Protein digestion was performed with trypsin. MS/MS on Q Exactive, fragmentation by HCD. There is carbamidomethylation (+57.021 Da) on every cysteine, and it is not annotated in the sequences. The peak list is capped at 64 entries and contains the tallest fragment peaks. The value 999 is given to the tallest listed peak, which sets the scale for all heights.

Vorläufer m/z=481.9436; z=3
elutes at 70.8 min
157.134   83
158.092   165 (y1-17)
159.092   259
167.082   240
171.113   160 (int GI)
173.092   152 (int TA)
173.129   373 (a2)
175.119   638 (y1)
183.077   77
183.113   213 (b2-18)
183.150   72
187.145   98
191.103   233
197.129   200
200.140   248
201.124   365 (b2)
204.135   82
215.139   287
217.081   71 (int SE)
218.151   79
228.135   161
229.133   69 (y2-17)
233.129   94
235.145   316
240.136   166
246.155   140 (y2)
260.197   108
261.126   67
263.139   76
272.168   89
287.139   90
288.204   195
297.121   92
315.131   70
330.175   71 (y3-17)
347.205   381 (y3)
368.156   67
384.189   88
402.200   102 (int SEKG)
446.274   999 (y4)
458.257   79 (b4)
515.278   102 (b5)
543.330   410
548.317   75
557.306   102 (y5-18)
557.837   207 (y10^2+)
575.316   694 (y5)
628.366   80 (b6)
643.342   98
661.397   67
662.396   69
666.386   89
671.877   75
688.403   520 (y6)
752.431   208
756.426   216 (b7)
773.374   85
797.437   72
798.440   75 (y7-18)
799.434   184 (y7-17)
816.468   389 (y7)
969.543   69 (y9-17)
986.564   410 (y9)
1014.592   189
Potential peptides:
* ISEKGIQLEVTAR [0.99]
Modifications: none
Formula: C62H110N18O21
Calculated mass: 1442.8093 Da
Precursor mass error: -0.2 ppm
Share of listed intensity explained: 58%
Bonds covered: 11 of 12
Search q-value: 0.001
Observed mass: 1442.809 Da